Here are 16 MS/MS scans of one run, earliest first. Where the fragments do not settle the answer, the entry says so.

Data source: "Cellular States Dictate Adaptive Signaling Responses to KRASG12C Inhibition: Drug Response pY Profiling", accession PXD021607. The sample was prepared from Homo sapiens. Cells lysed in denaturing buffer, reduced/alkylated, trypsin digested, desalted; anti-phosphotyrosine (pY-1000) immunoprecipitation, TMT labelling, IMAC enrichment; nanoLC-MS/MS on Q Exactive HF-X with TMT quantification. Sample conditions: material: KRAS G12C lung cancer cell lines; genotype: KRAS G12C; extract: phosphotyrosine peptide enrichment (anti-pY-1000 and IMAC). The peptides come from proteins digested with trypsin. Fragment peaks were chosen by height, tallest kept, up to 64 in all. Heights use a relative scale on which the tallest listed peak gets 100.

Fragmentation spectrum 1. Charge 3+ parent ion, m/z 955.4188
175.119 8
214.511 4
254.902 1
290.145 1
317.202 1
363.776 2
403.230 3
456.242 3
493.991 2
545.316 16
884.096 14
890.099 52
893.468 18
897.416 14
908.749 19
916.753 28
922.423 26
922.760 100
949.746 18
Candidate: [+229.1629]-SLDNNY[+79.9663]ST[+79.9663]PNERGDHNRTLDR as its M+1 isotope (confidence 55%) / [+229.1629]-SLDNNY[+79.9663]S[+79.9663]TPNERGDHNRTLDR as its M+1 isotope (confidence 15%) / [+229.1629]-SLDNNY[+79.9663]STPNERGDHNRT[+79.9663]LDR as its M+1 isotope (confidence 5%) / [+229.1629]-SLDNNYS[+79.9663]T[+79.9663]PNERGDHNRTLDR as its M+1 isotope (confidence 5%) / other (confidence 20%)
Positional isomers that this scan does not fully resolve.
Peak assignments, assuming the first:
ion	m/z
y1	175.12
y2	290.15
b1	317.20
y3	403.23
y7²⁺	456.24
b3	545.32
y7-H2O	893.47
precursor-H3PO4³⁺	922.42
precursor-H3PO4³⁺ isotope	922.76

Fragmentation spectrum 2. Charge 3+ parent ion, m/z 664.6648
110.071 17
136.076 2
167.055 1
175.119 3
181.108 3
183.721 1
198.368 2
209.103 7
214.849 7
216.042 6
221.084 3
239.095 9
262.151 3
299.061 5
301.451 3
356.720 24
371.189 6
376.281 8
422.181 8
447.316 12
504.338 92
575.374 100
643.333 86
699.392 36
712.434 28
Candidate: [+229.1629]-LM[+15.9949]TGDTY[+79.9663]TAHAGAK[+229.1629] as its M+1 isotope (confidence 45%) / [+229.1629]-LM[+15.9949]T[+79.9663]GDTYTAHAGAK[+229.1629] as its M+1 isotope (confidence 20%) / [+229.1629]-LM[+15.9949]TGDT[+79.9663]YTAHAGAK[+229.1629] as its M+1 isotope (confidence 20%) / other (confidence 15%)
Positional isomers that this scan does not fully resolve.
Peak assignments, assuming the first:
ion	m/z
H immonium	110.07
Y immonium	136.08
int(AH-CO)	181.11
int(AH)	209.10
Y(ph) immonium	216.04
y5²⁺	356.72
y1	376.28
y2	447.32
y3	504.34
y4	575.37
b5-CH4SO	699.39
y5	712.43

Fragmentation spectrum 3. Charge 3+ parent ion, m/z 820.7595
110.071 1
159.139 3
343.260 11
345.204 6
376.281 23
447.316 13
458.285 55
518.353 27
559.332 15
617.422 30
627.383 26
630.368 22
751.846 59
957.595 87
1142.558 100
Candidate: [+229.1629]-LDTAS[+79.9663]SN[+0.9840]GYQRPGSVVAAK[+229.1629] (confidence 45%) / [+229.1629]-LDTASSNGY[+79.9663]QRPGSVVAAK[+229.1629] as its M+1 isotope (confidence 30%) / [+229.1629]-LDTASS[+79.9663]NGYQRPGSVVAAK[+229.1629] as its M+1 isotope (confidence 5%) / [+229.1629]-LDTAS[+79.9663]SNGYQRPGSVVAAK[+229.1629] as its M+1 isotope (confidence 5%) / other (confidence 15%)
Peak assignments, assuming the first:
ion	m/z
b1	343.26
y1	376.28
y2	447.32
b2	458.29
y3	518.35
b3	559.33
y4	617.42
b4	630.37
y8	957.60

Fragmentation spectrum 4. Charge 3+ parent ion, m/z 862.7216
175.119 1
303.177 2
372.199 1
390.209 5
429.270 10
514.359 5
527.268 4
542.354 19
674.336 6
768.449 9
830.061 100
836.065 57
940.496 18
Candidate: [+229.1629]-AQIPEGDY[+79.9663]LSY[+79.9663]REFHSAGR as its M+1 isotope (confidence 70%) / [+229.1629]-AQIPEGDY[+79.9663]LS[+79.9663]YREFHSAGR as its M+1 isotope (confidence 15%) / [+229.1629]-AQIPEGDYLS[+79.9663]Y[+79.9663]REFHSAGR as its M+1 isotope (confidence 10%)
Positional isomers that this scan does not fully resolve.
Peak assignments, assuming the first:
ion	m/z
y1	175.12
y3	303.18
y4-H2O	372.20
y4	390.21
b2	429.27
a3	514.36
y5	527.27
b3	542.35
y6	674.34
b5	768.45
b7	940.50

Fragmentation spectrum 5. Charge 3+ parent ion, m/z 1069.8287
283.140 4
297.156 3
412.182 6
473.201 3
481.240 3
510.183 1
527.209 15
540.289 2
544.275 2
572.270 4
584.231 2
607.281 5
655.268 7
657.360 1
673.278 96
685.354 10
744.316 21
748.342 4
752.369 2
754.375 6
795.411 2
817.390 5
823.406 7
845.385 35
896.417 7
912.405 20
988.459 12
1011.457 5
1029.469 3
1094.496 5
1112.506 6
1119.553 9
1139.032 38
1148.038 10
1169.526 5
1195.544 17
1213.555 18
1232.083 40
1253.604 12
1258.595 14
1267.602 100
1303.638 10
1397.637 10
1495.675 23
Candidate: [+229.1629]-Y[+79.9663]VLC[+57.0215]PSTTPSPAQPADRGSPAAPGQEDGA as its M+1 isotope (confidence 90%)
Stretches of unproven order: P5-S6, P9-S10, P11-Q13, P14-S19, P20-A21, P23-A29
Peak assignments:
ion	m/z
int(PGQ)	283.14
int(PAQ)	297.16
int(QPAD)	412.18
b1	473.20
int(PSPAQ)	481.24
int(PGQED)	527.21
a2	544.28
b2	572.27
int(PGQEDG)	584.23
y7-H2O	655.27
a3	657.36
y7	673.28
b3	685.35
y8	744.32
y16²⁺	748.34
a4	817.39
b4	845.39
y19²⁺	896.42
y10	912.41
y21²⁺	988.46
b6-H2O	1011.46
b6	1029.47
b7-H2O	1112.51
b19-H2O²⁺	1139.03
b19²⁺	1148.04
y13-NH3	1195.54
b8-H2O	1213.56
b21²⁺	1232.08
b22-H2O²⁺	1258.60
b22²⁺	1267.60
b10-H2O	1397.64
y16	1495.68

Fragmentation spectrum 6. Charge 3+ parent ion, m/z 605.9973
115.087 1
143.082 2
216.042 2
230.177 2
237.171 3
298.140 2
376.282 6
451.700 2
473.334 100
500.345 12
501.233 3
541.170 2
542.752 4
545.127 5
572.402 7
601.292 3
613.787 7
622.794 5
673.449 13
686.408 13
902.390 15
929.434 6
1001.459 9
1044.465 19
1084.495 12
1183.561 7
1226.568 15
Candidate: unknown

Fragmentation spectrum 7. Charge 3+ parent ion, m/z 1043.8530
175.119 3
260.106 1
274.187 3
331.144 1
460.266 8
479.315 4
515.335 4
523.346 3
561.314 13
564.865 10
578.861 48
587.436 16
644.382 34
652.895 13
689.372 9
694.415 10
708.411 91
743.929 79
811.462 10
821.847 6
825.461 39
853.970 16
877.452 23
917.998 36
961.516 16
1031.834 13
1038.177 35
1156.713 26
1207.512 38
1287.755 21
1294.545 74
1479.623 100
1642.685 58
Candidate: [+229.1629]-K[+229.1629]PSVSAQMQAYGQSSY[+79.9663]STQTWVR as its M+1 isotope (confidence 99%)
Stretches of unproven order: P2-S5, A6-Q7, S15-Y16, S17-T18
Peak assignments:
ion	m/z
y1	175.12
int(QM)	260.11
y2	274.19
int(AQM)	331.14
y3	460.27
b5²⁺	479.32
y4	561.31
b7²⁺	578.86
b1	587.44
b8²⁺	644.38
y5	689.37
b9²⁺	708.41
b10²⁺	743.93
y13²⁺	821.85
b11²⁺	825.46
b12²⁺	853.97
y7	877.45
b13²⁺	918.00
b14²⁺	961.52
b7	1156.71
y9	1207.51
b8	1287.76
y10	1294.55
y12	1479.62
y13	1642.69

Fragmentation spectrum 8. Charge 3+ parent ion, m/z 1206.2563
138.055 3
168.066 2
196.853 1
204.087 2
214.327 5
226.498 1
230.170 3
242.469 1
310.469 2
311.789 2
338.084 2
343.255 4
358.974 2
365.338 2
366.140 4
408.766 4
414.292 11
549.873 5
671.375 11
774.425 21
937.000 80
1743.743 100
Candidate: [+229.1629]-IAPC[+57.0215]PSQDSLY[+79.9663]SDPLDSTSAQAGEGVQRK[+229.1629] as its M+1 isotope (confidence 45%) / [+229.1629]-IAPC[+57.0215]PS[+79.9663]QDSLYSDPLDSTSAQAGEGVQRK[+229.1629] as its M+1 isotope (confidence 5%) / [+229.1629]-IAPC[+57.0215]PSQDS[+79.9663]LYSDPLDSTSAQAGEGVQRK[+229.1629] as its M+1 isotope (confidence 5%) / other (confidence 45%)
Positional isomers that this scan does not fully resolve.
Peak assignments, assuming the first:
ion	m/z
tag ion	230.17
b1	343.26
y5²⁺	408.77
b2	414.29
b4	671.38
y13²⁺	774.43
y16²⁺	937.00
b13	1743.74

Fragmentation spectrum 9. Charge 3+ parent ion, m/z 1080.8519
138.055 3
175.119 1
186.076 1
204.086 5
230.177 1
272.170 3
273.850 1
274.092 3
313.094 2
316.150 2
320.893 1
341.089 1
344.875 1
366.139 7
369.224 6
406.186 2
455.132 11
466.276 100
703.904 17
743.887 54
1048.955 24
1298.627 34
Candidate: [+229.1629]-VK[+229.1629]EEGY[+79.9663]ELPY[+79.9663]NPATDDYAVPPPR as its M+2 isotope (confidence 55%) / [+229.1629]-VK[+229.1629]EEGY[+79.9663]ELPYNPATDDY[+79.9663]AVPPPR as its M+2 isotope (confidence 20%) / [+229.1629]-VK[+229.1629]EEGYELPY[+79.9663]NPATDDY[+79.9663]AVPPPR as its M+2 isotope (confidence 5%) / other (confidence 20%)
Positional isomers that this scan does not fully resolve.
Peak assignments, assuming the first:
ion	m/z
y1	175.12
y2	272.17
int(PY[+79.9663]-CO)	313.09
int(PY[+79.9663])	341.09
y3	369.22
int(PY[+79.9663]N)	455.13
y4	466.28
b8²⁺	743.89
y12	1298.63

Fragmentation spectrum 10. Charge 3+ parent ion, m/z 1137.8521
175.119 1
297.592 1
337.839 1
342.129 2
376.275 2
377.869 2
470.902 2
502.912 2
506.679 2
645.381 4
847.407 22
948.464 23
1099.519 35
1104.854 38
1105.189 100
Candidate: [+229.1629]-GSLTGS[+79.9663]ETDNEDVYTFK[+229.1629]T[+79.9663]PSNTLC[+57.0215]R as its M+1 isotope (confidence 10%) / [+229.1629]-GSLTGS[+79.9663]ETDNEDVY[+79.9663]TFK[+229.1629]TPSNTLC[+57.0215]R as its M+1 isotope (confidence 10%) / [+229.1629]-GSLTGSET[+79.9663]DNEDVY[+79.9663]TFK[+229.1629]TPSNTLC[+57.0215]R as its M+1 isotope (confidence 10%) / [+229.1629]-GSLTGSET[+79.9663]DNEDVYTFK[+229.1629]T[+79.9663]PSNTLC[+57.0215]R as its M+1 isotope (confidence 5%) / other (confidence 65%)
Positional isomers that this scan does not fully resolve.
Peak assignments, assuming the first:
ion	m/z
y1	175.12
b5	645.38
y7	847.41
y13²⁺	948.46
precursor-H3PO4³⁺	1104.85
precursor-H3PO4³⁺ isotope	1105.19

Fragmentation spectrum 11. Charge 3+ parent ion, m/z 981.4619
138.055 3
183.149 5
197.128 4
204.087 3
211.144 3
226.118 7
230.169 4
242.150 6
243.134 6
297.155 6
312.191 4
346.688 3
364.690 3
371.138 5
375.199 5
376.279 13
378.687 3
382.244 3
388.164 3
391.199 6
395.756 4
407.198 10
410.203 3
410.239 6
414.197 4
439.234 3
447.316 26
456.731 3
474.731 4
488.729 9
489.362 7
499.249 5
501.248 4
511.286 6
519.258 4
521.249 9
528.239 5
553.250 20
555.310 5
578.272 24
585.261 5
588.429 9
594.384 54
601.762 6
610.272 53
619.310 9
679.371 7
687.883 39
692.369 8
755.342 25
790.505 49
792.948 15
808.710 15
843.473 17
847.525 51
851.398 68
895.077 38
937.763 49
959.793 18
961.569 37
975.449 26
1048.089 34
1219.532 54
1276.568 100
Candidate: [+229.1629]-M[+15.9949]QNHGYENPTY[+79.9663]K[+229.1629]YLEQMQI as its M+1 isotope (confidence 45%) / [+229.1629]-M[+15.9949]QNHGYENPTYK[+229.1629]Y[+79.9663]LEQMQI as its M+1 isotope (confidence 30%) / [+229.1629]-M[+15.9949]QNHGYENPT[+79.9663]YK[+229.1629]YLEQMQI as its M+1 isotope (confidence 10%)
Positional isomers that this scan does not fully resolve.
Peak assignments, assuming the first:
ion	m/z
tag ion	230.17
y2-H2O	242.15
y2-NH3	243.13
b4²⁺	378.69
y3	391.20
b5²⁺	407.20
b6²⁺	488.73
y4-H2O	501.25
y4	519.26
b7²⁺	553.25
b3-CH4SO	555.31
b8-NH3²⁺	601.76
b8²⁺	610.27
b3	619.31
b4-CH4SO	692.37
precursor-CH4SO³⁺	959.79
precursor-NH3³⁺	975.45
b8	1219.53

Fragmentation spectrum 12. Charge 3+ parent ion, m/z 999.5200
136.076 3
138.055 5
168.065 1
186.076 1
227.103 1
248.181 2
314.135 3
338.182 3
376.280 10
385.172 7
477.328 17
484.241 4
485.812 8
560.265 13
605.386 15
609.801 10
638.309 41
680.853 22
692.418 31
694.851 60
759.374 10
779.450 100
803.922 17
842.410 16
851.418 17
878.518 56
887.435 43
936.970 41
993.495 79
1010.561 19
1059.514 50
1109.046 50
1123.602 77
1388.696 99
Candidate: [+229.1629]-RNYGGVY[+79.9663]VGLPSEAVNMVSSQTK[+229.1629] as its M+2 isotope (confidence 70%) / [+229.1629]-RNY[+79.9663]GGVYVGLPSEAVNMVSSQTK[+229.1629] as its M+2 isotope (confidence 25%)
Positional isomers that this scan does not fully resolve.
Peak assignments, assuming the first:
ion	m/z
Y immonium	136.08
int(PSE)	314.14
y1	376.28
int(PSEA)	385.17
y2	477.33
int(PSEAV)	484.24
b7²⁺	560.27
y3	605.39
b8²⁺	609.80
b9²⁺	638.31
y4	692.42
b10²⁺	694.85
y5	779.45
y13²⁺	803.92
b13-H2O²⁺	842.41
b13²⁺	851.42
y6	878.52
b16²⁺	993.50
y8	1123.60
b10	1388.70

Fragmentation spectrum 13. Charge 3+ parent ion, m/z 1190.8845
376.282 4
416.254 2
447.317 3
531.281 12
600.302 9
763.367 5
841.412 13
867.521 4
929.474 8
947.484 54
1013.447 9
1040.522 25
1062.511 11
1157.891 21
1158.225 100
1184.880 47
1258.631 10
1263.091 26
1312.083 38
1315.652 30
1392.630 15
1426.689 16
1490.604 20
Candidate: [+229.1629]-WDS[+79.9663]YENLSADGEVLHTQGPVDGSLY[+79.9663]AK[+229.1629] as its M+1 isotope (confidence 80%) / [+229.1629]-WDSYENLS[+79.9663]ADGEVLHTQGPVDGSLY[+79.9663]AK[+229.1629] as its M+1 isotope (confidence 10%) / [+229.1629]-WDSY[+79.9663]ENLSADGEVLHTQGPVDGSLY[+79.9663]AK[+229.1629] as its M+1 isotope (confidence 5%)
Positional isomers that this scan does not fully resolve.
Peak assignments, assuming the first:
ion	m/z
y1	376.28
b1	416.25
y2	447.32
b2	531.28
b3-H3PO4	600.30
b4-H3PO4	763.37
y13²⁺	841.41
y6-H2O	929.47
y6	947.48
b15²⁺	1013.45
y17²⁺	1040.52
y7	1062.51
precursor-H3PO4³⁺	1157.89
precursor-H3PO4³⁺ isotope	1158.23
precursor-NH3³⁺	1184.88
y9	1258.63
b21-H3PO4²⁺	1263.09
b21²⁺	1312.08
y10	1315.65
b10-H3PO4	1392.63
y11-NH3	1426.69
b10	1490.60

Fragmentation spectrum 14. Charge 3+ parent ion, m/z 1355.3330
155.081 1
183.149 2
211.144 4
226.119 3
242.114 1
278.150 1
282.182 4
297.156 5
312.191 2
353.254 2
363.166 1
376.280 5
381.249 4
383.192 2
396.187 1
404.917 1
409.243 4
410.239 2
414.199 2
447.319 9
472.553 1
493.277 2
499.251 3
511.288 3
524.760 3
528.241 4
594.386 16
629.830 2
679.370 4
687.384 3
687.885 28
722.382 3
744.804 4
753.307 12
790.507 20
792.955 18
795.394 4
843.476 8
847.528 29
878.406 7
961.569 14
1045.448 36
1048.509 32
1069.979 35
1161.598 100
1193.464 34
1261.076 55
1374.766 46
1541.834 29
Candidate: [+229.1629]-ENSGSSSIGIPIAVPTPSPPTIGPAPGSAPGSQY[+79.9663]GTM[+15.9949]TR as its M+2 isotope (confidence 60%) / other (confidence 40%)
Peak assignments:
ion	m/z
int(GP)	155.08
int(IP-CO)	183.15
int(IP)	211.14
int(GPA)	226.12
int(PGS)	242.11
int(PIA)	282.18
int(PTI)	312.19
int(IGIP)	381.25
int(PTPS)	383.19
int(PPTI)	409.24
y14²⁺	753.31
b7	878.41
b9	1048.51
y21²⁺	1069.98
b10	1161.60
y10	1193.46
y25²⁺	1261.08
b14	1541.83

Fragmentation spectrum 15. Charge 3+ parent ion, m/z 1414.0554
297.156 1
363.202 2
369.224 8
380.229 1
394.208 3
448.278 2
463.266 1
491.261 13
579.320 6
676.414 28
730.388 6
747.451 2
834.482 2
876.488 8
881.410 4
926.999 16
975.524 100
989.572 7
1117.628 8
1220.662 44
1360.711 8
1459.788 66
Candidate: [+229.1629]-AFMPSILQNETYGALLSGS[+79.9663]PPPAQPAAPSTTSAPPLPPR as its M+1 isotope (confidence 30%) / [+229.1629]-AFMPSILQNETY[+79.9663]GALLSGSPPPAQPAAPSTTSAPPLPPR as its M+1 isotope (confidence 30%) / [+229.1629]-AFMPSILQNET[+79.9663]YGALLSGSPPPAQPAAPSTTSAPPLPPR as its M+1 isotope (confidence 20%) / [+229.1629]-AFMPSILQNETYGALLS[+79.9663]GSPPPAQPAAPSTTSAPPLPPR as its M+1 isotope (confidence 10%)
Positional isomers that this scan does not fully resolve.
Peak assignments, assuming the first:
ion	m/z
int(PAQ)	297.16
int(PPPA)	363.20
y3	369.22
int(PPAQ)	394.21
b2	448.28
int(PPPAQ)	491.26
b3	579.32
y6	676.41
y7	747.45
y8	834.48
b6	876.49
y19²⁺	927.00
y20²⁺	975.52
b7	989.57
b8	1117.63
y12	1220.66
b10	1360.71
y15	1459.79

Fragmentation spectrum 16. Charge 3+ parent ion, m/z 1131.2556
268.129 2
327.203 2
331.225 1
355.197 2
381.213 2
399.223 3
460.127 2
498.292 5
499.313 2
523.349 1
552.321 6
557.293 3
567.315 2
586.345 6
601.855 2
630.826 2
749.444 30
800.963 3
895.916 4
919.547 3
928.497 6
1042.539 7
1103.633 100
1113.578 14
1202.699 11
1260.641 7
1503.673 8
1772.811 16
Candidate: [+229.1629]-TPASPSSANAFY[+79.9663]SLSPSTLVPSGLPEFK[+229.1629] as its M+1 isotope (confidence 85%) / other (confidence 15%)
Stretches of unproven order: T1-A3, P5-A8, S13-S15, P16-L19, P21-S22, G23-L24, P25-E26, F27-K28
Peak assignments:
ion	m/z
int(PSGL)	355.20
int(PSTL)	399.22
int(PSTLV)	498.29
b3	499.31
y2	523.35
y8²⁺	552.32
b4	586.35
y9²⁺	601.86
y4	749.44
y13²⁺	800.96
y6	919.55
b8	928.50
b9	1042.54
y8	1103.63
b10	1113.58
y9	1202.70
b11	1260.64
b12	1503.67
b15-H2O	1772.81